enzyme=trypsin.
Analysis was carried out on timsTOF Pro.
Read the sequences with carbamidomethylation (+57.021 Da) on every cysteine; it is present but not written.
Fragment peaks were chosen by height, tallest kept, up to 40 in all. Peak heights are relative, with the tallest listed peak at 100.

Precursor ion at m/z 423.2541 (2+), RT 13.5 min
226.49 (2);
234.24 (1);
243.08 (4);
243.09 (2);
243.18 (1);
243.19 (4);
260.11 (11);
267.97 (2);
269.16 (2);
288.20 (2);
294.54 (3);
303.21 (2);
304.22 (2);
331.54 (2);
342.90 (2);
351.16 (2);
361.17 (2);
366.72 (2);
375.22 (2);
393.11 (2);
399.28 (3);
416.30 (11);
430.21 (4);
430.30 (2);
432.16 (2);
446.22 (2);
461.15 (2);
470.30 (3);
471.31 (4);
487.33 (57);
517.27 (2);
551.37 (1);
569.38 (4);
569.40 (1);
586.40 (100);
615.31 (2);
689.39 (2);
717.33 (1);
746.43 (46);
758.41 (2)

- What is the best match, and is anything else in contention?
  VCVALKR
Estimated probability: 99%

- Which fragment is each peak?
  260.11 = b2, 303.21 = y2, 399.28 = y3-17, 416.30 = y3, 430.21 = b4, 487.33 = y4, 569.38 = y5-17, 586.40 = y5, 746.43 = y6

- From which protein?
  Chromosomal replication initiator protein DnaA (dnaA, B8GWW5), residues 30 to 36.

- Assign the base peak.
  The signal at m/z 586.40 is annotated y5: the last 5 residues (VALKR), charge 1+.

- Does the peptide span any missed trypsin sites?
  Yes; the enzyme missed 1, after K6.